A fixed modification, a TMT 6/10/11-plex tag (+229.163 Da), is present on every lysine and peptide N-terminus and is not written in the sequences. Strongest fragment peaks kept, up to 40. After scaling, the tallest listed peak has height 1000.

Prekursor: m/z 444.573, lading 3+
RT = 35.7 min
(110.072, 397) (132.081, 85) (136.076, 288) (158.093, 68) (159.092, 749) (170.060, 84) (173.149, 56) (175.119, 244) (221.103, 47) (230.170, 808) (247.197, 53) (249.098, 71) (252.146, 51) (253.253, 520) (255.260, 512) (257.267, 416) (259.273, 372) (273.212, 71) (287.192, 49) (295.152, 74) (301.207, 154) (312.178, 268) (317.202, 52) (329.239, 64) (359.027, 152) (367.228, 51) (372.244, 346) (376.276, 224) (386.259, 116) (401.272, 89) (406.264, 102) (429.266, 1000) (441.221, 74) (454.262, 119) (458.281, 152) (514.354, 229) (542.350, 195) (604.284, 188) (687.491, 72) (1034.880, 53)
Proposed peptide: AAGIWYEHR 99%
Modifications: only the fixed ones
Molecular formula: C59[13C]4H91N16[15N]O15
Matched intensity: 60%
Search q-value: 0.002
Residues the ladder does not order: none
Ion assignments: 110.072 imm(H), 136.076 imm(Y), 158.093 y1-NH3, 159.092 imm(W), 175.119 y1, 230.170 intact tag, 273.212 a1, 295.152 y2-NH3, 301.207 b1, 312.178 y2, 372.244 b2, 401.272 a3, 429.266 b3, 441.221 y3, 514.354 a4, 542.350 b4, 604.284 y4

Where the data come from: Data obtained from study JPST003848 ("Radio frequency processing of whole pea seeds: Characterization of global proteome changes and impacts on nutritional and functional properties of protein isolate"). Origin (species): Lathyrus oleraceus subsp. oleraceus. Sample details: material: seed protein isolate. Protein cleavage by trypsin. The mass spectrometer used for acquisition was Q Exactive.